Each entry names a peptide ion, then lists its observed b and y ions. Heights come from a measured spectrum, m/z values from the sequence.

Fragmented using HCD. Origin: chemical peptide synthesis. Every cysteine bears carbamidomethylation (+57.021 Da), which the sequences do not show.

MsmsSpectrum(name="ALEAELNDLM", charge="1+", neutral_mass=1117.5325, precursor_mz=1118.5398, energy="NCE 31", peaks={
    185.128: (30, "b2"),
    314.171: (58, "b3"),
    385.208: (44, "b4"),
    514.251: (100, "b5"),
    605.296: (12, "y5"),
    627.335: (54, "b6"),
    741.378: (12, "b7"),
    856.405: (44, "b8")
})

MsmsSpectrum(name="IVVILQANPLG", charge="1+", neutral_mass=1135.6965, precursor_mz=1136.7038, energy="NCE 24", peaks={
    189.123: (1, "y2"),
    213.160: (3, "b2"),
    286.176: (9, "y3"),
    312.228: (18, "b3"),
    400.219: (10, "y4"),
    425.312: (42, "b4"),
    471.256: (2, "y5"),
    538.396: (37, "b5"),
    599.315: (19, "y6"),
    666.455: (45, "b6"),
    712.399: (19, "y7"),
    737.492: (87, "b7"),
    825.483: (8, "y8"),
    851.535: (100, "b8"),
    924.551: (3, "y9"),
    948.588: (11, "b9"),
    1061.672: (12, "b10")
})

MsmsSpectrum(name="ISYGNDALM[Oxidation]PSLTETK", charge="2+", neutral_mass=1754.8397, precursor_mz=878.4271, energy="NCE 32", peaks={
    147.113: (4, "y1"),
    201.123: (9, "b2"),
    248.160: (15, "y2"),
    377.203: (5, "y3"),
    421.208: (1, "b4"),
    478.251: (21, "y4"),
    535.251: (2, "b5"),
    591.335: (7, "y5"),
    611.305: (4, "y11 2+"),
    650.278: (2, "b6"),
    678.367: (5, "y6"),
    721.315: (3, "b7"),
    775.420: (100, "y7"),
    778.369: (3, "y14 2+"),
    821.885: (1, "y15 2+"),
    834.399: (2, "b8"),
    922.455: (27, "y8"),
    981.435: (2, "b9"),
    1035.539: (15, "y9"),
    1106.576: (12, "y10"),
    1221.603: (9, "y11"),
    1335.646: (4, "y12"),
    1392.667: (8, "y13"),
    1555.731: (2, "y14")
})

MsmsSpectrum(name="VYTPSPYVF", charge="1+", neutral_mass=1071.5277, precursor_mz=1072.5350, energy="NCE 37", peaks={
    166.086: (7, "y1"),
    263.139: (100, "b2"),
    265.155: (38, "y2"),
    364.187: (19, "b3"),
    428.218: (6, "y3"),
    461.239: (4, "b4"),
    525.271: (36, "y4"),
    548.271: (2, "b5"),
    612.303: (4, "y5"),
    645.324: (4, "b6"),
    709.356: (4, "y6")
})